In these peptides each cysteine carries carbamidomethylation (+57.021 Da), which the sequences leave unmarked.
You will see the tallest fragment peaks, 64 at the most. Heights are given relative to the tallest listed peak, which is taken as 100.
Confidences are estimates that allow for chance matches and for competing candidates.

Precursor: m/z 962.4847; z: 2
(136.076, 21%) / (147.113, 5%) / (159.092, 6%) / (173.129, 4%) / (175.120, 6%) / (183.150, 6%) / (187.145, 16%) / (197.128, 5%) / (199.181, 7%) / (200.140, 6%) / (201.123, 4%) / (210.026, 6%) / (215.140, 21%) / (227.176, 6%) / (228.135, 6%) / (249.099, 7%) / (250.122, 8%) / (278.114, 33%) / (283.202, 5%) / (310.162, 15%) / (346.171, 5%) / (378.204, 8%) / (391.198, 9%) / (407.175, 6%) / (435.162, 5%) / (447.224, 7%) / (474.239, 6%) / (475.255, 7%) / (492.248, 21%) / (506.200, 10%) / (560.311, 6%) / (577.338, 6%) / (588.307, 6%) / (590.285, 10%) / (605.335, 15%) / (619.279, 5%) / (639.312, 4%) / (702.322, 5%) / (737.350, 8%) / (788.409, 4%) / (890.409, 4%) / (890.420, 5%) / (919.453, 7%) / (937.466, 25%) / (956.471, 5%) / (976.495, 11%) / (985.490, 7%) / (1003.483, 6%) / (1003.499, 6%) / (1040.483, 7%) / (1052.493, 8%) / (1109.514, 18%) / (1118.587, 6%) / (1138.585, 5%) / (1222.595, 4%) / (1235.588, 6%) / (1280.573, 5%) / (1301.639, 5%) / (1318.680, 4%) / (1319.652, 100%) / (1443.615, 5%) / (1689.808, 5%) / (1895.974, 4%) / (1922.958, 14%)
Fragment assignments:
147.113,y1 +K
475.255,y5
590.285,y6 +D
737.350,y7 +F
937.466,y9 +SL
1052.493,y10 +N[Deamidated]
1109.514,y11 +G
1222.595,y12 +I
1319.652,y13 +P
215.140,b2 +TL
378.204,b3 +Y
492.248,b4 +N
605.335,b5 +I
200.140,y2-H2O
201.123,y2-NH3
919.453,y9-H2O
1301.639,y13-H2O
197.128,b2-H2O
474.239,b4-H2O
588.307,b5-NH3
1689.808,b16-NH3
187.145,a2
577.338,a5
228.135,internal NI
250.122,internal YN-CO
278.114,internal YN
391.198,internal LYN
136.076,imm. Y
Putative peptide: TLYNIPIGN[Deamidated]SLFDEAGAK
Probability: 99%
Other contenders: none
Mods: deamidation on N9; Calculated monoisotopic mass: 1922.9626 Da; Precursor mass error: -4.0 ppm; Intensity explained: 64%; Protein match: Phosphoglycerate kinase (SMACR_03048, A0A8S8ZW14); Residues: 247-264; Species: Sordaria macrospora; Precursor neutral mass: 1922.955 Da; Residues the ladder does not order: T1-L2, S10-L11, E14-A17

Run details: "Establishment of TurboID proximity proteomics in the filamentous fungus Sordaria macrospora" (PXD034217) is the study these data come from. The biological source of the sample is Sordaria macrospora. The protein sample was treated with trypsin for digestion. The data come from Q Exactive HF. These are deconvoluted peaks, so an ion of higher charge, the precursor included, can appear at its 1+ m/z.